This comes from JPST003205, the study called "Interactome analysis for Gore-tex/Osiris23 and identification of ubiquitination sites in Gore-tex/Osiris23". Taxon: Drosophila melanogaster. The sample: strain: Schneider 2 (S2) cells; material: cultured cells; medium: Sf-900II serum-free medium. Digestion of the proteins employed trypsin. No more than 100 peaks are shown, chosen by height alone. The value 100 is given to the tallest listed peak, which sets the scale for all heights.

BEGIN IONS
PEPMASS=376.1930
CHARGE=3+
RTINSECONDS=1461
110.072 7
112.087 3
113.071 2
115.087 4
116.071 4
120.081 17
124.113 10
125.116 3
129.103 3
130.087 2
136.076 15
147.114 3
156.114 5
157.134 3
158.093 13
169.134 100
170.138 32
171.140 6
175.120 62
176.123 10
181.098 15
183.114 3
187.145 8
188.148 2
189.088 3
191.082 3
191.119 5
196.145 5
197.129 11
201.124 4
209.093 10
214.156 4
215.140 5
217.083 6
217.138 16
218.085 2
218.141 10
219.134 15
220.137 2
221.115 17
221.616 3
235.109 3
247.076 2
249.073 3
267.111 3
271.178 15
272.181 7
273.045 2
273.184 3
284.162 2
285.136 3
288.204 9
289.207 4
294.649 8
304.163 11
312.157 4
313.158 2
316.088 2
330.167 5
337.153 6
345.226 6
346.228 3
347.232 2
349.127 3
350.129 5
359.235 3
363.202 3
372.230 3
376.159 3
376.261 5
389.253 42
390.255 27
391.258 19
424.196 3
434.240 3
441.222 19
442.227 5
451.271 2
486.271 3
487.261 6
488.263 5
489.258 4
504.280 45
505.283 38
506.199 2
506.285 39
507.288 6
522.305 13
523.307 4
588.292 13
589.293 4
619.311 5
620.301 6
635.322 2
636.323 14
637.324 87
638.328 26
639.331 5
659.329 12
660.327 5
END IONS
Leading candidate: EPQLAFHER
Estimated confidence: confident
Modifications: none
Elemental formula: C50H75N15O15
Matched intensity: 22%
Species: Drosophila melanogaster
Order not fixed by the main ion series: E1-L4
Ion assignments:
110.072 imm. H
112.087 imm. R-NH3
120.081 imm. F
158.093 y(1)-NH3
175.120 y(1)
176.123 y(1) 13C
209.093 b(2)-H2O
221.115 y(3)²⁺
221.616 y(3)²⁺ 13C
294.649 y(4)²⁺
304.163 y(2)
330.167 y(5)²⁺
337.153 b(3)-H2O
424.196 y(3)-NH3
441.222 y(3)
442.227 y(3) 13C
588.292 y(4)
589.293 y(4) 13C
659.329 y(5)
660.327 y(5) 13C